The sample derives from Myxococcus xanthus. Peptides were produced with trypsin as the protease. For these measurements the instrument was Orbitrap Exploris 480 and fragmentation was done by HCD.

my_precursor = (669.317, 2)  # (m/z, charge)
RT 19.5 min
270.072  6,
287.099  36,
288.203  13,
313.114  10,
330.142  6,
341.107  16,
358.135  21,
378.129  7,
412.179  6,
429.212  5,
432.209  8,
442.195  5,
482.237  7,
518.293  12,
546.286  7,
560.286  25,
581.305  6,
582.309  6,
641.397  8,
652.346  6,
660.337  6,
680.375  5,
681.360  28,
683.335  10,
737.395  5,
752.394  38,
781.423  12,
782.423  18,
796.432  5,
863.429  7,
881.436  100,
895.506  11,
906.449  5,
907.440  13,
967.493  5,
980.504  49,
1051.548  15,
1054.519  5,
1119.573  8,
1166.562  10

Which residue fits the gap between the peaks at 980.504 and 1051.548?
For a gap of 71.044, the match is alanine (A), with residue mass 71.037.

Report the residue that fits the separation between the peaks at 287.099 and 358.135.
The spacing comes out at 71.036. That corresponds to alanine (A), residue mass 71.037.

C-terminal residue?
That is arginine (R).

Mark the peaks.
b3-NH3 270.072
b3 287.099
y2 288.203
a4 330.142
b4-NH3 341.107
b4 358.135
y4 518.293
y5 681.360
y6 752.394
y7-H2O 863.429
y7 881.436
y8 980.504
y9 1051.548
y10 1166.562

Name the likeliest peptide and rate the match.
GNDAVEAYTELR, firm, 99%

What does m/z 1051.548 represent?
Ion y9 is the peak at m/z 1051.548: the last 9 residues (AVEAYTELR), charge 1+.